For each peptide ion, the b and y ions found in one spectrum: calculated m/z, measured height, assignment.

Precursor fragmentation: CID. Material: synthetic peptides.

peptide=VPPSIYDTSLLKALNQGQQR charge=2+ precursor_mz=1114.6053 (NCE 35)
• 488.258 (50) "y4"
• 494.297 (40) "b5"
• 616.316 (60) "y5"
• 657.361 (50) "b6"
• 693.387 (20) "b13(2+)"
• 728.915 (50) "y13(2+)"
• 730.359 (210) "y6"
• 772.388 (140) "b7"
• 786.429 (10) "y14(2+)"
• 806.951 (10) "b15(2+)"
• 843.443 (280) "y7"
• 867.960 (80) "y15(2+)"
• 870.980 (10) "b16(2+)"
• 873.435 (20) "b8"
• 899.491 (10) "b17(2+)"
• 914.480 (669) "y8"
• 924.502 (60) "y16(2+)"
• 960.467 (20) "b9"
• 968.018 (30) "y17(2+)"
• 1016.545 (549) "y18(2+)"
• 1027.549 (20) "b19(2+)"
• 1042.575 (390) "y9"
• 1065.071 (999) "y19(2+)"
• 1073.551 (140) "b10"
• 1155.659 (260) "y10"
• 1186.635 (180) "b11"
• 1268.743 (100) "y11"
• 1314.730 (70) "b12"
• 1355.775 (100) "y12"
• 1385.767 (100) "b13"
• 1456.823 (360) "y13"
• 1498.852 (110) "b14"
• 1571.850 (100) "y14"
• 1612.895 (40) "b15"
• 1734.913 (130) "y15"
• 1740.953 (30) "b16"
• 1847.997 (20) "y16"
• 1935.029 (60) "y17"

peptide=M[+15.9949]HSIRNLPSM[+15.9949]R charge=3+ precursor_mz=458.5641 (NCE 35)
• 253.623 (59) "y4(2+)"
• 285.102 (176) "b2"
• 321.163 (29) "b5(2+)"
• 372.134 (29) "b3"
• 378.185 (147) "b6(2+)"
• 409.186 (88) "y3"
• 434.727 (470) "b7(2+)"
• 445.237 (59) "y7(2+)"
• 501.779 (147) "y8(2+)"
• 506.239 (441) "y4"
• 545.295 (999) "y9(2+)"
• 613.825 (235) "y10(2+)"
• 619.323 (59) "y5"

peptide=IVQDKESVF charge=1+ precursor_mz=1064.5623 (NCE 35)
• 456.245 (20) "b4"
• 584.340 (60) "b5"
• 609.324 (30) "y5"
• 713.383 (150) "b6"
• 724.351 (40) "y6"
• 800.415 (140) "b7"
• 852.410 (30) "y7"
• 899.483 (999) "b8"

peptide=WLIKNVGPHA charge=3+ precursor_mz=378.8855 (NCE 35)
• 191.098 (20) "y4(2+)"
• 227.114 (140) "y2"
• 240.632 (50) "y5(2+)"
• 271.178 (10) "b4(2+)"
• 297.653 (70) "y6(2+)"
• 300.171 (190) "b2"
• 324.167 (190) "y3"
• 328.200 (10) "b5(2+)"
• 361.701 (130) "y7(2+)"
• 381.188 (170) "y4"
• 406.245 (40) "b7(2+)"
• 413.255 (40) "b3"
• 418.243 (999) "y8(2+)"
• 454.771 (30) "b8(2+)"
• 474.785 (649) "y9(2+)"
• 480.257 (140) "y5"
• 523.301 (30) "b9(2+)"
• 541.350 (20) "b4"
• 594.299 (70) "y6"
• 655.393 (20) "b5"
• 722.394 (20) "y7"

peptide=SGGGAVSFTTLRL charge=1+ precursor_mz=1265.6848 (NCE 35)
• 401.287 (70) "y3"
• 429.209 (40) "b6"
• 502.335 (50) "y4"
• 516.241 (10) "b7"
• 603.382 (60) "y5"
• 663.310 (40) "b8"
• 750.451 (80) "y6"
• 764.357 (20) "b9"
• 837.483 (90) "y7"
• 865.405 (20) "b10"
• 936.551 (60) "y8"
• 978.489 (40) "b11"
• 1007.588 (60) "y9"
• 1064.610 (70) "y10"
• 1121.631 (170) "y11"
• 1134.590 (999) "b12"
• 1178.653 (50) "y12"

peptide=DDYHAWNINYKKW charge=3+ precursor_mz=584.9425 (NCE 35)
• 205.097 (49) "y1"
• 231.061 (24) "b2"
• 333.192 (97) "y2"
• 369.700 (73) "y5(2+)"
• 426.242 (122) "y6(2+)"
• 451.675 (73) "b7(2+)"
• 461.287 (97) "y3"
• 483.264 (146) "y7(2+)"
• 508.217 (999) "b8(2+)"
• 531.183 (146) "b4"
• 576.303 (317) "y8(2+)"
• 602.221 (97) "b5"
• 611.822 (512) "y9(2+)"
• 624.350 (146) "y4"
• 646.770 (49) "b10(2+)"
• 680.352 (219) "y10(2+)"
• 710.818 (73) "b11(2+)"
• 738.393 (341) "y5"
• 761.883 (195) "y11(2+)"
• 774.865 (195) "b12(2+)"
• 788.300 (73) "b6"
• 819.397 (24) "y12(2+)"
• 851.477 (73) "y6"
• 902.343 (244) "b7"
• 965.520 (73) "y7"
• 1015.427 (49) "b8"